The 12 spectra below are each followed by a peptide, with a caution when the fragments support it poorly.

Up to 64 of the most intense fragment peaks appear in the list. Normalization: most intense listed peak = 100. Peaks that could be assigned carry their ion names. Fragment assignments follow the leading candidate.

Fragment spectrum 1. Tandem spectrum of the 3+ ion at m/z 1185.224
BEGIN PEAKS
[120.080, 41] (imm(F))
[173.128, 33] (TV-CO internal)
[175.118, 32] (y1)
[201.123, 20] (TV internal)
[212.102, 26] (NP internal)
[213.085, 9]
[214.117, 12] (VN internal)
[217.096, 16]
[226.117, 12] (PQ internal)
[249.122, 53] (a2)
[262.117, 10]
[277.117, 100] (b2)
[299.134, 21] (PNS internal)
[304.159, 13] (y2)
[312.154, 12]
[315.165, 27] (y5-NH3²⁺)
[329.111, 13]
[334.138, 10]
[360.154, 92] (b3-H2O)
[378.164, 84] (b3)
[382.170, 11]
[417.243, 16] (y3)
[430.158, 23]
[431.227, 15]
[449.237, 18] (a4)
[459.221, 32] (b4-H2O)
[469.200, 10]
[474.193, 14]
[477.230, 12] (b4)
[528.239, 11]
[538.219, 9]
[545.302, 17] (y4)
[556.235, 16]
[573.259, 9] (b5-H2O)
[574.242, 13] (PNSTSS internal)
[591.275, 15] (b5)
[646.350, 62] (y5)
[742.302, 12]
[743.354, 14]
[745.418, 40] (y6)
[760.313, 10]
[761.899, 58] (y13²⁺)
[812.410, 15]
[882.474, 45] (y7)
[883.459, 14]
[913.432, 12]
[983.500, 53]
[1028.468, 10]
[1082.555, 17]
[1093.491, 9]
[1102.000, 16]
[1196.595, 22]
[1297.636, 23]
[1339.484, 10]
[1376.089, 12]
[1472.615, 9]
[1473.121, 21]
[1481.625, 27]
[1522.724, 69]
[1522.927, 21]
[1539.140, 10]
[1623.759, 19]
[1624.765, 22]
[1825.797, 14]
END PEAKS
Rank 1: FETVNPNSTSSWFTESDTPQTNVTHVTQLER selected as M+1
Assignment confidence: 0.90
Not ruled out: none found
Mods: none; Chemical formula: C153H230N42O56; Calculated monoisotopic mass: 3551.6441 Da; Matched intensity: 59%; Backbone bonds with an ion: 12 of 30; Source protein: Mitogen-activated protein kinase kinase kinase kinase 3 (MAP4K3, Q8IVH8); Organism: Homo sapiens; Measured neutral mass: 3552.650 Da (M+1 peak)

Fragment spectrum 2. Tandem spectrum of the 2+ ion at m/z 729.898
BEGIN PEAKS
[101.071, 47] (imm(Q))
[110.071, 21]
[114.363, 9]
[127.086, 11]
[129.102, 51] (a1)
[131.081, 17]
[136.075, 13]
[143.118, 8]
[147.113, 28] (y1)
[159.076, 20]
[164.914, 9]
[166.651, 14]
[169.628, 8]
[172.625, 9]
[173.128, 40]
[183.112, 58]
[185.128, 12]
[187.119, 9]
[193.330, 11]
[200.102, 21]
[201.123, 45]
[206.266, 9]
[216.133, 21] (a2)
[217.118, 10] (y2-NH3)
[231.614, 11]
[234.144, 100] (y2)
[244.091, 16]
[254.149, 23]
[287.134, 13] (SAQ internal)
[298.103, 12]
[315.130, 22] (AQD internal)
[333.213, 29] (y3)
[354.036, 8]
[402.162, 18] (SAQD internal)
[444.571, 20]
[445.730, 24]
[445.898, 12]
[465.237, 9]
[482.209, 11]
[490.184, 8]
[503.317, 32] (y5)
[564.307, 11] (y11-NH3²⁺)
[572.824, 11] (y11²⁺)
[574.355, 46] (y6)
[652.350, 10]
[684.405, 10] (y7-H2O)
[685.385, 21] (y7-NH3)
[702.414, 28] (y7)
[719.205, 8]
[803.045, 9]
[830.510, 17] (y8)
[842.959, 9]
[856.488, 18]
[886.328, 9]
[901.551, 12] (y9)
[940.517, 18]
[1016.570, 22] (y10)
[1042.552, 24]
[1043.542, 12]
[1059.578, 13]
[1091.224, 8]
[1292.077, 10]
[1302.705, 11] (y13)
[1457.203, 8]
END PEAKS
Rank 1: (carb)-ISAQDAKQAGLVSK
Assignment confidence: 0.98
Not ruled out: none found
Mods: carbamylation on the N-terminus; Chemical formula: C61H107N19O22; Calculated monoisotopic mass: 1457.7838 Da; Matched intensity: 46%; Backbone bonds with an ion: 11 of 13; Source protein: Enoyl-CoA hydratase, mitochondrial (ECHS1, P30084); Organism: Homo sapiens; Measured neutral mass: 1457.781 Da

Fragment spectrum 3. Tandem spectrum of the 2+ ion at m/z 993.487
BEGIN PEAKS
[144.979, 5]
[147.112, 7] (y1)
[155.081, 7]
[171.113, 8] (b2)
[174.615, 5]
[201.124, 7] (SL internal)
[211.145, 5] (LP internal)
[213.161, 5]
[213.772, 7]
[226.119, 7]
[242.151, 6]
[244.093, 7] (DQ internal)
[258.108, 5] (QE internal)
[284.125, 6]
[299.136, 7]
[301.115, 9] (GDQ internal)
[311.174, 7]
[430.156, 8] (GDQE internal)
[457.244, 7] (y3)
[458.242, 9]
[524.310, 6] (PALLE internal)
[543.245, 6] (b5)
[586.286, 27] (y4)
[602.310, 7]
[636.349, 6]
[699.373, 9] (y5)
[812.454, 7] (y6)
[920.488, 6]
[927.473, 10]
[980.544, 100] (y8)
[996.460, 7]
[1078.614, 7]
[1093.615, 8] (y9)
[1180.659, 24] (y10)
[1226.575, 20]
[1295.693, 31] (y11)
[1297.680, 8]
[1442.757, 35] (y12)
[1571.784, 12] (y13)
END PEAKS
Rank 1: IGDQEFDSLPALLEFYK selected as M+1
Assignment confidence: 0.55
Not ruled out: IGDQ(deam)EFDSLPALLEFYK [0.35]
Source protein: Adapter molecule crk (CRK, P46108); Organism: Homo sapiens; Measured neutral mass: 1984.959 Da (M+1 peak)

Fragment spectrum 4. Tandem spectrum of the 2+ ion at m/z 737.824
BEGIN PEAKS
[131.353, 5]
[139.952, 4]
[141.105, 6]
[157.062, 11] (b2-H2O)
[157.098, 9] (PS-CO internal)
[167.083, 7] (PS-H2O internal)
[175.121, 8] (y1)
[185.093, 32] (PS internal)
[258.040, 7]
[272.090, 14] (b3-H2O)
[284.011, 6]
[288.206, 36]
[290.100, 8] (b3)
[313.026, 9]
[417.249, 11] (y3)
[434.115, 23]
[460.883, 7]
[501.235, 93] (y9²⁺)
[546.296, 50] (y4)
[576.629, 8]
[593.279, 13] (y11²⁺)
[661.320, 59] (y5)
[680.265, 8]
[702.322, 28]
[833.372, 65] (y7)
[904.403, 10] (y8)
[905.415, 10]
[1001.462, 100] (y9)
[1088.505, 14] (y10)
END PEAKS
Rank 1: SSDPSPAGDN(deam)EIER
Assignment confidence: 0.99
Not ruled out: none found
Mods: deamidation on N10; Chemical formula: C58H91N17O28; Calculated monoisotopic mass: 1473.6219 Da; Matched intensity: 76%; Backbone bonds with an ion: 9 of 13; Source protein: Protein phosphatase EYA2 (EYA2, O00167); Organism: Homo sapiens; Measured neutral mass: 1473.633 Da

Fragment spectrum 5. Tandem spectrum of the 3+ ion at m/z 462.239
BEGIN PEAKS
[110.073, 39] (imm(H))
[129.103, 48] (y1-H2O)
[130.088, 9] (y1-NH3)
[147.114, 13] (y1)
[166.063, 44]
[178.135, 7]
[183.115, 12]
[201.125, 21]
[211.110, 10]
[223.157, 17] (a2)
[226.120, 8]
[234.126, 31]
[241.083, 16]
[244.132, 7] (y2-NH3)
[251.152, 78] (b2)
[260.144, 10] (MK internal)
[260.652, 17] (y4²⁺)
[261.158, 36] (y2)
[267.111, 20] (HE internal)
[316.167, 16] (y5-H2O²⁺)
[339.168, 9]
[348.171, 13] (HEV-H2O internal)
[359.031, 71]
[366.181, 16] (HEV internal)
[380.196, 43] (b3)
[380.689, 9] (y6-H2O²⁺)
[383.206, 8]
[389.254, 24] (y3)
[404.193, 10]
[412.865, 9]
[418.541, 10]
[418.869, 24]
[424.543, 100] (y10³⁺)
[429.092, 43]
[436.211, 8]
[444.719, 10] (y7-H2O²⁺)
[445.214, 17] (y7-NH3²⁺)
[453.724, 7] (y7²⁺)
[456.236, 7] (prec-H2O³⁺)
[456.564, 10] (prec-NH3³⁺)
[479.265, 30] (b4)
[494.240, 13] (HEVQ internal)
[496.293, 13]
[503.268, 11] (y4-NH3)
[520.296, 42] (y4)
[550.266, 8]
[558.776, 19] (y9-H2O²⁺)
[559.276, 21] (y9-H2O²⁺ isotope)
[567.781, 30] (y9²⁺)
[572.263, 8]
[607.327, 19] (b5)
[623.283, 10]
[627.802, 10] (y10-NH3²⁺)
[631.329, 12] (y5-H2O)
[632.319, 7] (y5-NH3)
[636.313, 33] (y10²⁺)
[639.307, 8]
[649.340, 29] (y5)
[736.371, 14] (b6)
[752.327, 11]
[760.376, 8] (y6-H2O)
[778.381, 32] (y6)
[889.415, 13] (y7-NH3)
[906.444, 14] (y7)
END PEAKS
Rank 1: IHEVQEEMKNK
Assignment confidence: 0.99
Not ruled out: none found
Mods: none; Chemical formula: C58H97N17O20S; Calculated monoisotopic mass: 1383.6816 Da; Matched intensity: 70%; Backbone bonds with an ion: 10 of 10; Source protein: Ubiquitin conjugation factor E4 B (UBE4B, O95155); Organism: Homo sapiens; Measured neutral mass: 1383.695 Da

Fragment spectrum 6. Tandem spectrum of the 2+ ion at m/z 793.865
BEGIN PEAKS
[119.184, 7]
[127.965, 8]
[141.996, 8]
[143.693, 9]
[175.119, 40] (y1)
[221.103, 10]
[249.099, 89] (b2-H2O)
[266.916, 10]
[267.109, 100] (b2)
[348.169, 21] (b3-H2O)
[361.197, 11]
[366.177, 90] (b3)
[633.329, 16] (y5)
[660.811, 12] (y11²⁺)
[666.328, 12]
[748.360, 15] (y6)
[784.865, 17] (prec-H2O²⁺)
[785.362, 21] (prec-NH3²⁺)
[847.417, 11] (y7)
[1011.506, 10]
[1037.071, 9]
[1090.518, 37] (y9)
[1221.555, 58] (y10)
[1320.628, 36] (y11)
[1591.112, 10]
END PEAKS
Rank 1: EHVMNEVDTNKDR
Assignment confidence: 0.90
Not ruled out: none found
Mods: none; Chemical formula: C63H103N21O25S; Calculated monoisotopic mass: 1585.7155 Da; Matched intensity: 84%; Backbone bonds with an ion: 7 of 12; Measured neutral mass: 1585.715 Da

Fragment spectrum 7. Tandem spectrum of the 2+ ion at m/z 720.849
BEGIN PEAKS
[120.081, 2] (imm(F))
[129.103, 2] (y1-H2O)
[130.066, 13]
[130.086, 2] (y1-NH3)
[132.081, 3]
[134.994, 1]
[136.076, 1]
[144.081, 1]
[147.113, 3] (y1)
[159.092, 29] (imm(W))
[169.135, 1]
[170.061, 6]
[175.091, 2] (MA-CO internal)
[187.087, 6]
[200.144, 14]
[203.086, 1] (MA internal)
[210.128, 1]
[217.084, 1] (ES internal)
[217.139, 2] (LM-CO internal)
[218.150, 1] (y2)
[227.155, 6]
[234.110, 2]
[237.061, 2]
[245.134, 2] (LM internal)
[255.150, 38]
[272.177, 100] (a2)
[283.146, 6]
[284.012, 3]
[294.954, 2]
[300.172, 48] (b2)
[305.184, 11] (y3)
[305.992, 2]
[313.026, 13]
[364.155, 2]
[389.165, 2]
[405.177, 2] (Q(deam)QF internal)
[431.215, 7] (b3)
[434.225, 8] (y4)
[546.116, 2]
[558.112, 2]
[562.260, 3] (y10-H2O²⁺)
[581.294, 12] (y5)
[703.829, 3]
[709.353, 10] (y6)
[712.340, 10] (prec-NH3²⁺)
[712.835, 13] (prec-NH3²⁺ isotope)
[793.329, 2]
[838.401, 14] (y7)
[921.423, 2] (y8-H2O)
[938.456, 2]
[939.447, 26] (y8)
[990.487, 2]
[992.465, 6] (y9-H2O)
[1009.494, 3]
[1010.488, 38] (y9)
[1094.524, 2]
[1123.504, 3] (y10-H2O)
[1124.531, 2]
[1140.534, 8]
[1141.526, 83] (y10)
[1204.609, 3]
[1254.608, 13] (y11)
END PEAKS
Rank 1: WLMATQ(deam)QFESAK
Assignment confidence: 0.98
Not ruled out: none found
Mods: deamidation on Q6; Chemical formula: C65H97N15O20S; Calculated monoisotopic mass: 1439.6755 Da; Matched intensity: 75%; Backbone bonds with an ion: 11 of 11; Source protein: Solute carrier family 22 member 23 (SLC22A23, A1A5C7); Organism: Homo sapiens; Measured neutral mass: 1439.683 Da

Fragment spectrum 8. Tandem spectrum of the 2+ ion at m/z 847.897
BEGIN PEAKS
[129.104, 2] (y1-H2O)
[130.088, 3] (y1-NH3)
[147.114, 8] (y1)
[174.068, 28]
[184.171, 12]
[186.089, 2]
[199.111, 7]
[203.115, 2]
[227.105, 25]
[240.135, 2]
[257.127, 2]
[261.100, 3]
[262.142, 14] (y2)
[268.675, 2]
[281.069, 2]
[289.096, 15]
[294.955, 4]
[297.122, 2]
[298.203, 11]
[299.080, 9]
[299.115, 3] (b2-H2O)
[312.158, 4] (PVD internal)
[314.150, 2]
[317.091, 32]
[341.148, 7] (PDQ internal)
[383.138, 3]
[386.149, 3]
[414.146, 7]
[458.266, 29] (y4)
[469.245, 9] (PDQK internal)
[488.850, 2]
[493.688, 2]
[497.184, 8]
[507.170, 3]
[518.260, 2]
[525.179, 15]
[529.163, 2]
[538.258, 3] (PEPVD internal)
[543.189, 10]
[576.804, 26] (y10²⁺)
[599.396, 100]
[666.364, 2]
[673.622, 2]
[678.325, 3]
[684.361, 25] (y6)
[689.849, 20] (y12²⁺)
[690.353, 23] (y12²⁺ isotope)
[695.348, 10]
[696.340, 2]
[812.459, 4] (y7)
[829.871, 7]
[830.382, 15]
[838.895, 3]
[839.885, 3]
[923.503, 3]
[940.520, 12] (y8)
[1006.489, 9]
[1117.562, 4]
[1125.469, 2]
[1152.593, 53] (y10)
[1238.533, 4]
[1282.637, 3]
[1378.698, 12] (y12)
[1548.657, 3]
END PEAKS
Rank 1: (carb)-SWPEPDQKPEPVDK
Assignment confidence: 0.90
Not ruled out: none found
Mods: carbamylation on the N-terminus; Chemical formula: C75H111N19O26; Calculated monoisotopic mass: 1693.7948 Da; Matched intensity: 39%; Backbone bonds with an ion: 8 of 13; Source protein: Ubiquitin-like protein 7 (UBL7, Q96S82); Organism: Homo sapiens; Measured neutral mass: 1693.779 Da

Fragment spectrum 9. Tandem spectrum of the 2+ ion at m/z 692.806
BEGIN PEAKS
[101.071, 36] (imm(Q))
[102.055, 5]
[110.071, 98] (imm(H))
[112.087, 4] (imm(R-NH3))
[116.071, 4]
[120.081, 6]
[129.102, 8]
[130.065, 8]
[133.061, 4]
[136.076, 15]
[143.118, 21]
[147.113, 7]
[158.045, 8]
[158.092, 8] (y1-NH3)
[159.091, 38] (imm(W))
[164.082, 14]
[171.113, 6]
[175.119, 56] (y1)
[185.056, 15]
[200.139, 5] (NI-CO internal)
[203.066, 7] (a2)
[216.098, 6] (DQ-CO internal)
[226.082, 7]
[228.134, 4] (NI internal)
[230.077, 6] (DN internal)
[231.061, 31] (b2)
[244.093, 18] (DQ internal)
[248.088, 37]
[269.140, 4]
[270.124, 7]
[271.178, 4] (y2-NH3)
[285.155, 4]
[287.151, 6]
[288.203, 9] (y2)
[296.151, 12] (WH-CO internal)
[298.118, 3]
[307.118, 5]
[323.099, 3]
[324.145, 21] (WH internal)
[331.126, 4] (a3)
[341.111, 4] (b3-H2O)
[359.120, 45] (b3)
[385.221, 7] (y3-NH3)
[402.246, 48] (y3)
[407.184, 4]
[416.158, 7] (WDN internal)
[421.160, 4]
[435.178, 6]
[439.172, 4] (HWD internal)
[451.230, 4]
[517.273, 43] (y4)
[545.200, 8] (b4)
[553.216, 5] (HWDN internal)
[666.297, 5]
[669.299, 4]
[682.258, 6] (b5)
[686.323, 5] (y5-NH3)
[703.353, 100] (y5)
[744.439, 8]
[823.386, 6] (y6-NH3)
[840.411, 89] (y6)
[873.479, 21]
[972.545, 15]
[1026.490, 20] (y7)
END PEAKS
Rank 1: N(deam)DQWHWDNIR
Assignment confidence: 0.95
Not ruled out: none found
Mods: deamidation on N1; Chemical formula: C61H81N19O19; Calculated monoisotopic mass: 1383.5956 Da; Matched intensity: 74%; Backbone bonds with an ion: 8 of 9; Source protein: Rho-associated protein kinase 2 (ROCK2, O75116); Organism: Homo sapiens; Measured neutral mass: 1383.597 Da

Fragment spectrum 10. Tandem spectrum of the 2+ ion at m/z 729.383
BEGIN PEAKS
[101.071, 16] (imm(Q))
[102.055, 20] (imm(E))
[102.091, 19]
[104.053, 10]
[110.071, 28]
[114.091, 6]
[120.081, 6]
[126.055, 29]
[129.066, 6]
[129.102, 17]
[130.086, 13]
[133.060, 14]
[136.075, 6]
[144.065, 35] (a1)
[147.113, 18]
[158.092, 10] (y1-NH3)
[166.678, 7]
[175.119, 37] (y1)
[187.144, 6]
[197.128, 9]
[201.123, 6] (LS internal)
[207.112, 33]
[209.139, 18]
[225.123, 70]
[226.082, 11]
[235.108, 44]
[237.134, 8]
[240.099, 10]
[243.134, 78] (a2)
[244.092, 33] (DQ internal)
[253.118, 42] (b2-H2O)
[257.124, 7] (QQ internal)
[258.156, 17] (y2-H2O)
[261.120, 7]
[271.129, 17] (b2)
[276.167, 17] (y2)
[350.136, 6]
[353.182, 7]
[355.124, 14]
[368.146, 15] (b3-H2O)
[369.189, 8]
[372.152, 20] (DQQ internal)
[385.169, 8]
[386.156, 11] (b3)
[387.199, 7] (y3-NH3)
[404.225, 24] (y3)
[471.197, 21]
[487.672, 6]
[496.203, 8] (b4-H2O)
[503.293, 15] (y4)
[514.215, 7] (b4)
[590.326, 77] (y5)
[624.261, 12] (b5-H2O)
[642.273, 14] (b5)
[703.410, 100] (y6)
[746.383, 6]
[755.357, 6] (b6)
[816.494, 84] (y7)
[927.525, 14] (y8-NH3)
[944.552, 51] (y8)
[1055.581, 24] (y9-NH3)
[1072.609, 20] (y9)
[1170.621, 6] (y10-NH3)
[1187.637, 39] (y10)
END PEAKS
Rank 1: (ac)-EVDQQLLSVQTR
Assignment confidence: 0.99
Not ruled out: none found
Mods: acetylation on the N-terminus; Chemical formula: C61H104N18O23; Calculated monoisotopic mass: 1456.7522 Da; Matched intensity: 65%; Backbone bonds with an ion: 10 of 11; Source protein: Tubulin beta-1 chain (TUBB1, Q9H4B7); Organism: Homo sapiens; Measured neutral mass: 1456.751 Da

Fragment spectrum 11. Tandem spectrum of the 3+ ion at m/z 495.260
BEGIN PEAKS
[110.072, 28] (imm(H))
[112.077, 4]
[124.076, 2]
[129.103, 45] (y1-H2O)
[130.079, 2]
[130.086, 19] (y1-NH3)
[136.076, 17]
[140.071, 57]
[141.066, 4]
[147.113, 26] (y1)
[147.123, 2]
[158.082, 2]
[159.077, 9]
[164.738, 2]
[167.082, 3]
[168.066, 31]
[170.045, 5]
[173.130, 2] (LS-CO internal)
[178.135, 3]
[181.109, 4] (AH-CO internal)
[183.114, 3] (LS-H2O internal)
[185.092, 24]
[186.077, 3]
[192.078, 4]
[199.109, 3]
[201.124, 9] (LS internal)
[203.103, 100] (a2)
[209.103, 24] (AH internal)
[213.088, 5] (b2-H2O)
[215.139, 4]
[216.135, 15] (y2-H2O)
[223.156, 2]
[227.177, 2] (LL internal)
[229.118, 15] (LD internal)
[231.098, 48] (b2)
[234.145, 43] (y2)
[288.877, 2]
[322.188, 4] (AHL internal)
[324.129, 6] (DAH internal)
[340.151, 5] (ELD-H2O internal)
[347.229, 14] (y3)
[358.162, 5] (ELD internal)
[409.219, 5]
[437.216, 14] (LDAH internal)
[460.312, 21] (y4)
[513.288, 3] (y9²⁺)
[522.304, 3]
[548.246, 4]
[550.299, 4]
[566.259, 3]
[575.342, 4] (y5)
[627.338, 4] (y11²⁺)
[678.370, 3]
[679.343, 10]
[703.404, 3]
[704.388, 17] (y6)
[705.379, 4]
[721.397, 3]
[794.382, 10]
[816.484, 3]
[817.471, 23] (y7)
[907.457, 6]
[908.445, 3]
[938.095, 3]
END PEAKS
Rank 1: TELDAHLEN(deam)LLSK
Assignment confidence: 0.99
Not ruled out: none found
Mods: deamidation on N9; Chemical formula: C64H106N16O24; Calculated monoisotopic mass: 1482.7566 Da; Matched intensity: 67%; Backbone bonds with an ion: 9 of 12; Source protein: Endophilin-B1 (SH3GLB1, Q9Y371); Organism: Homo sapiens; Measured neutral mass: 1482.758 Da

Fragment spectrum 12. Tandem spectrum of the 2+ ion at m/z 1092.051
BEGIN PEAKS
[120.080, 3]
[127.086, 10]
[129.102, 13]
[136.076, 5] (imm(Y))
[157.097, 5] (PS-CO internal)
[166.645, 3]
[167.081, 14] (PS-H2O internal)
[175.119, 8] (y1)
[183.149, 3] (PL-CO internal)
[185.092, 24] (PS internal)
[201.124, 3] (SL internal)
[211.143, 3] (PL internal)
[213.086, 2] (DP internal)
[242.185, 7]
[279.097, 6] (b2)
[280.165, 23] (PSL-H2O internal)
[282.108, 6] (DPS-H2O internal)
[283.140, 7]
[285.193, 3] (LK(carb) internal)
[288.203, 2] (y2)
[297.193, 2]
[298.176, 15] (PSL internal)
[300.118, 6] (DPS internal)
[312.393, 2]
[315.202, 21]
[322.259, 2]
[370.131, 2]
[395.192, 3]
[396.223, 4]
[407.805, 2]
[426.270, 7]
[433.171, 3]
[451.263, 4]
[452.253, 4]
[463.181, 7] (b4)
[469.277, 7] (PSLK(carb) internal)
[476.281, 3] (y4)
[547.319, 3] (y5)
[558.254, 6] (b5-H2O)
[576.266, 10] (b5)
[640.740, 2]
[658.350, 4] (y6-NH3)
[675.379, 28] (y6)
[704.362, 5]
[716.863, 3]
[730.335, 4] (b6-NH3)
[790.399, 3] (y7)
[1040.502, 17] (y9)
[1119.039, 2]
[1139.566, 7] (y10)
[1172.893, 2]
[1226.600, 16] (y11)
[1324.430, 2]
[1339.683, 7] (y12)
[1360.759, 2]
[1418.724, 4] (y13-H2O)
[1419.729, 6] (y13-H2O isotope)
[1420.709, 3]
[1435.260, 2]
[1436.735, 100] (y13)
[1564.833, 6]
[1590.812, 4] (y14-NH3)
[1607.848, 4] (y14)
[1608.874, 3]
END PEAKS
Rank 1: YDPSLK(carb)PLSVSYDQATSLR
Assignment confidence: 0.99
Not ruled out: none found
Mods: carbamylation on K6; Chemical formula: C96H151N25O33; Calculated monoisotopic mass: 2182.0906 Da; Matched intensity: 73%; Backbone bonds with an ion: 14 of 18; Source protein: Carbonic anhydrase 2 (CA2, P00918); Organism: Homo sapiens; Measured neutral mass: 2182.087 Da

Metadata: The sample was sourced from Homo sapiens. Enzyme used for proteolysis: trypsin. Which fragmentation method? HCD.